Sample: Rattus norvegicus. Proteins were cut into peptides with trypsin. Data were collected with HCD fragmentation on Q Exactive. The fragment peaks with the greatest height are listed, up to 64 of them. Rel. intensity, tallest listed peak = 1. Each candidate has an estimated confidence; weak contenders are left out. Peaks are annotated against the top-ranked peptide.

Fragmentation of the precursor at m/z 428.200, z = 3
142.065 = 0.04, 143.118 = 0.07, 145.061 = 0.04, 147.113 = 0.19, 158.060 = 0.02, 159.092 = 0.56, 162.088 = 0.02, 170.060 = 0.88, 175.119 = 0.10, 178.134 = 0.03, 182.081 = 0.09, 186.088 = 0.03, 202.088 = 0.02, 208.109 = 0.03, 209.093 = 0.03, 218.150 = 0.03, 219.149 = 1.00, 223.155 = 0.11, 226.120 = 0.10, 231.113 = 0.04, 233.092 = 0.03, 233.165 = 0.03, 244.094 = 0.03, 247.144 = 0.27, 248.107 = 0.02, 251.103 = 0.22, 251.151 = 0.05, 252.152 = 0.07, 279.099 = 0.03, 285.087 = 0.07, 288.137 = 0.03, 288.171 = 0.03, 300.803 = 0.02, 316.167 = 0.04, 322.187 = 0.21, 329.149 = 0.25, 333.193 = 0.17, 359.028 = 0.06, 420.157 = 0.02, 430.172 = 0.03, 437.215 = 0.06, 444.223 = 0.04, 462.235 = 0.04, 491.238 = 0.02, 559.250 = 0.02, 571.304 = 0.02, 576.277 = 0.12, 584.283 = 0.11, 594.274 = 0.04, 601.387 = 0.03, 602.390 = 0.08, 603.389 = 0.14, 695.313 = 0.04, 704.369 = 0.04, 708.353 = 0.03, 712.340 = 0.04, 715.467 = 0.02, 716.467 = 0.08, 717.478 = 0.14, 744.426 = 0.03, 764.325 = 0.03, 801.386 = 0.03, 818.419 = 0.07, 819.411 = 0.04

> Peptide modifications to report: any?
Nope.

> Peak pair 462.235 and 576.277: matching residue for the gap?
The difference is 114.042, which corresponds to asparagine (N), residue mass 114.043.

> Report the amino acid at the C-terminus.
Lysine, i.e. K.

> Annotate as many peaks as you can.
159.09 is Imm-W | 147.11 is y1 | 333.19 is y2 | 576.28 is y4 | 818.42 is y6 | 704.37 is y5 | 462.24 is y3 | 316.17 is y2-NH3 | 444.22 is y3-H2O | 430.17 is int. NEW | 801.39 is y6-NH3 | 559.25 is y4-NH3 | 491.24 is y7^2

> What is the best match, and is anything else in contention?
WDYNKNEWK
Confidence in the match: 99%

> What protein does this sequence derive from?
Cytochrome c oxidase subunit 4 isoform 1, mitochondrial (Cox4i1, P10888), residues 160 to 168 (not unique: other genes encoding it, 1).

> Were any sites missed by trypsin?
Cleavage did not occur after K5; the total is 1.